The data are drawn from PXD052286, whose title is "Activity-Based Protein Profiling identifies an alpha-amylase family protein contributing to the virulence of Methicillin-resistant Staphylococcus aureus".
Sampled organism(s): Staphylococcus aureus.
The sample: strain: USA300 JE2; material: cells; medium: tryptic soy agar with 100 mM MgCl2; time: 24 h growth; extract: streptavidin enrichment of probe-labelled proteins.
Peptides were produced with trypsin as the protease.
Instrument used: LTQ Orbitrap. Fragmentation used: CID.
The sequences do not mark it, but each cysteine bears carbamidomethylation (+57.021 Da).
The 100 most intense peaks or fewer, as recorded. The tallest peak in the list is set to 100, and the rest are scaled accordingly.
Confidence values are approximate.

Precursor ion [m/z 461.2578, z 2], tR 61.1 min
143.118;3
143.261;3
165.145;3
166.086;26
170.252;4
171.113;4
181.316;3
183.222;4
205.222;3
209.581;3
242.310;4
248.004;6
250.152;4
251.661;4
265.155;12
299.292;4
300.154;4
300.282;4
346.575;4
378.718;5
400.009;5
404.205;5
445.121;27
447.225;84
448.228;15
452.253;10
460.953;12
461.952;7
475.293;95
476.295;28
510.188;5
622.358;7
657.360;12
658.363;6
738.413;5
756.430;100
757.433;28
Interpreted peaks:
166.086 y1 +F
265.155 y2 +V
475.293 y4 +PI
622.358 y5 +F
171.113 b2 +GL
300.154 b3 +E
447.225 b4 +F
657.360 b6 +PI
756.430 b7 +V
738.413 b7-H2O
143.118 a2
452.253 p-H2O^2+
448.228 b4 isotope
476.295 y4 isotope
658.363 b6 isotope
757.433 b7 isotope
Candidates, best first:
#1 GLEFPIVF | 0.98
Modifications: none
Molecular formula: C47H68N8O11
Theoretical neutral mass: 920.5008 Da
Precursor error: +0.3 ppm
Protein match: ATP-dependent DNA helicase PcrA (pcrA, P64318)
Residues: 560-567
Cleavage: one end was not made by the enzyme
Order taken from the database: G1-L2, P5-I6